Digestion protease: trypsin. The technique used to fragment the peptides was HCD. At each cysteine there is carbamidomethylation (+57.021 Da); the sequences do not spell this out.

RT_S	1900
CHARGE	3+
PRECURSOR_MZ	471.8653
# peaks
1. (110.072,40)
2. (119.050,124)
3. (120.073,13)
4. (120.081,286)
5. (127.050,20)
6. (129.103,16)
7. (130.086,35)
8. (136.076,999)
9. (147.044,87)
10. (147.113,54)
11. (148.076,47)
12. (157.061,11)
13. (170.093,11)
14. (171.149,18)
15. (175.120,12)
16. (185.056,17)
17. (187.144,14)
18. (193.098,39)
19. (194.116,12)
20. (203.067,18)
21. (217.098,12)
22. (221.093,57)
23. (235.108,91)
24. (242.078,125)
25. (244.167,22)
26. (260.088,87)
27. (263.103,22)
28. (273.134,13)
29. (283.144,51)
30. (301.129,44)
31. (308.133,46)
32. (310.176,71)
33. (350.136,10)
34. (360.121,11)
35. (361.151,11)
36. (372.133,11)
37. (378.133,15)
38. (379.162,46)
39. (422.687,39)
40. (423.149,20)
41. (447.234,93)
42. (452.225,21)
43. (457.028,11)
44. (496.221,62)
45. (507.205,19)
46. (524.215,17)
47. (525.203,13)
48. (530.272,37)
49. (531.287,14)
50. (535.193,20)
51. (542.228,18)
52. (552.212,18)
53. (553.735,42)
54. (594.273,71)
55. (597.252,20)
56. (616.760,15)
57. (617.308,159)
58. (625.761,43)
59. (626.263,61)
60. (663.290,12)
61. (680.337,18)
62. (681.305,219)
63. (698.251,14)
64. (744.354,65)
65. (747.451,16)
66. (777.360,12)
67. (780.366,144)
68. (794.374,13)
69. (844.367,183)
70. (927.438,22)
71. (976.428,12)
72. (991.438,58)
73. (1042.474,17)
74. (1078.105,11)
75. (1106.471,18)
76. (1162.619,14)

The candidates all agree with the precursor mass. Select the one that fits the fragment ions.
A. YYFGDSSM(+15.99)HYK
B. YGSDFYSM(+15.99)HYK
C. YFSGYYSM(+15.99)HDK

Option: B; peptide: YGSDFYSM(+15.99)HYK. A count of matched b and y ions gives 6 for A, 15 for B and 2 for C.

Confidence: 0.99
Fragment annotation: imm H (110.072), imm F (120.081), y1-H2O (129.103), y1-NH3 (130.086), imm Y (136.076), y1 (147.113), internal SD-H2O (185.056), a2 (193.098), internal SD (203.067), b2 (221.093), internal DF-CO (235.108), internal GSD-H2O (242.078), internal GSD (260.088), internal DF (263.103), internal HY-CO (273.134), internal HY (301.129), y2 (310.176), internal SDF (350.136), internal SM(+15.99)H (372.133), y6(2+) (422.687), b4 (423.149), y3 (447.234), y7(2+) (496.221), y4-CH4SO (530.272), b5-H2O (552.212), y8(2+) (553.735), y4 (594.273), y9(2+) (597.252), y10-H2O(2+) (616.760), y5-CH4SO (617.308), y10(2+) (625.761), y10(2+)+i (626.263), y5-H2O (663.290), y5 (681.305), y6-CH4SO (780.366), y6 (844.367), y7-CH4SO (927.438), y7 (991.438), y8 (1106.471)